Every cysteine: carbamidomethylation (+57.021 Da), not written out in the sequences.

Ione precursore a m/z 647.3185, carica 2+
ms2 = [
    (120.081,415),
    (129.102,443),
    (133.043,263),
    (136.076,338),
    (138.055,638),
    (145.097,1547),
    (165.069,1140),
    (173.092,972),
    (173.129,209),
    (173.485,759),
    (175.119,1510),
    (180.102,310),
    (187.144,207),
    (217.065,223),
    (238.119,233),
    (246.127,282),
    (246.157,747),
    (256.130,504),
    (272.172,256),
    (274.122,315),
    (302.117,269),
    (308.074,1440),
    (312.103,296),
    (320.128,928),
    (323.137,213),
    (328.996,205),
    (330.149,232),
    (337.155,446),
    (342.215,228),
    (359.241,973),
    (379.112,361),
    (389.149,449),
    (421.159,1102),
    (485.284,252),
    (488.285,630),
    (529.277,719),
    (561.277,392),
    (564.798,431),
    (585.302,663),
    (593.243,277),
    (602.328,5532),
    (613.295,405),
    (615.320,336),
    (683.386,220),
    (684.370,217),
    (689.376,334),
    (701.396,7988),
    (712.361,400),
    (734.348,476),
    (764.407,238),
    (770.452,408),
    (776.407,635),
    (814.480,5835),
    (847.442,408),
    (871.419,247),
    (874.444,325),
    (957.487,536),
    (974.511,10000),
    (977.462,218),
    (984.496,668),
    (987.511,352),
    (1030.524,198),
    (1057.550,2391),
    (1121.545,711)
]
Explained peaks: 175.119 (y1+ +R), 246.157 (y2+ +A), 359.241 (y3+ +L), 488.285 (y4+ +E), 602.328 (y5+ +N), 701.396 (y6+ +V), 814.480 (y7+ +L), 974.511 (y8+ +C), 1121.545 (y9+ +M(+15.99)), 561.277 (y9++), 173.092 (b2+ +TA), 320.128 (b3+ +M(+15.99)), 593.243 (b5+ +CL), 342.215 (y3-NH3+), 585.302 (y5-NH3+), 683.386 (y6-H2O+), 684.370 (y6-NH3+), 957.487 (y8-NH3+), 1057.550 (y9-CH4SO+), 529.277 (y9-CH4SO++), 256.130 (b3-CH4SO+), 302.117 (b3-H2O+), 145.097 (a2+), 615.320 (prec-CH4SO++), 246.127 (CL-CO internal), 274.122 (CL internal), 308.074 (M(+15.99)C internal), 379.112 (AM(+15.99)C internal), 421.159 (M(+15.99)CL internal), 133.043 (imm C(cam))
Interpretation: TAM(+15.99)CLVNELAR
Reliability: 99%
Not ruled out: n/a
Modified residues: oxidation on M3
Molecular formula: C52H92N16O18S2
Error: +0.6 ppm
Intensity explained: 79%
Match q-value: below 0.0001
From protein: Double-stranded RNA-binding protein Staufen homolog 2 (STAU2, Q9NUL3)
Taxon: Homo sapiens

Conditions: The sample was obtained from Homo sapiens. Sample details: strain: HEK293 (PKR suppressed); material: cells; time: 48 h after transfection; extract: GFP-Trap pull-down, tryptic digest. The proteins had been digested by trypsin. MS/MS acquired on Orbitrap Fusion.